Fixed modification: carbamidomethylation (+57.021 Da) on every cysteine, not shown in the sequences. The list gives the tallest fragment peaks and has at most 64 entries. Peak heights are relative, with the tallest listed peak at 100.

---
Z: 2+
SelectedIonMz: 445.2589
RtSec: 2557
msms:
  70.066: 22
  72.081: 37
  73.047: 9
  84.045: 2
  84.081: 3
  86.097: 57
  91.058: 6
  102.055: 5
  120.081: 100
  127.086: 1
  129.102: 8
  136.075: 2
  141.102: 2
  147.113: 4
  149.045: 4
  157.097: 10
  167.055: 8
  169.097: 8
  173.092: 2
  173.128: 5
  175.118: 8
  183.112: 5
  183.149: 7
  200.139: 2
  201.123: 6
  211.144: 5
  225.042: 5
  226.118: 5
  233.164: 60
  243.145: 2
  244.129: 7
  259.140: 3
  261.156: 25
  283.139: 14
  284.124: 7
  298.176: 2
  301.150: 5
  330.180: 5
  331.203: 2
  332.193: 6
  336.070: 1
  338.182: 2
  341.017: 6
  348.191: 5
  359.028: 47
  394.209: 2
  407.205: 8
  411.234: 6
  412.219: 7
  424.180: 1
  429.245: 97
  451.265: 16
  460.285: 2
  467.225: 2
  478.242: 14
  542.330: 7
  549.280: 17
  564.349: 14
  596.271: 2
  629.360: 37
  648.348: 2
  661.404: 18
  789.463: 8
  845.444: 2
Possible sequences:
#1 FLSLPANK - 0.99
Monoisotopic mass: 888.5069 Da
Error: -4.1 ppm
Intensity explained: 64%
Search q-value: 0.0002
Protein: Nuclear transport factor 2 (Q15ES0)
Fragment assignments: 70.066 imm. P, 84.081 imm. K-NH3, 86.097 imm. L/I, 120.081 imm. F, 129.102 y1-H2O, 141.102 int PA-CO, 147.113 y1, 169.097 int PA, 173.128 int LS-CO, 183.112 int LS-H2O, 183.149 int LP-CO, 201.123 int LS, 211.144 int LP, 233.164 a2, 243.145 b2-H2O, 244.129 y2-NH3, 261.156 b2, 283.139 int PAN, 298.176 int SLP, 330.180 b3-H2O, 332.193 y3, 348.191 b3, 411.234 y4-H2O, 412.219 y4-NH3, 429.245 y4, 542.330 y5, 629.360 b6
Likely co-fragmented peptide: VGAPLLYR (2+), giving 157.097 b2, 175.118 y1, 338.182 y2, 451.265 y3, 564.349 y4, 661.404 y5, 789.463 y7

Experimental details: The analysed material came from Schistosoma mansoni. Recorded for this sample: material: esophageal fragment of adult worm; time: adult, 45 days after mouse infection. The proteins underwent trypsin digestion. MS/MS acquired on Q Exactive HF.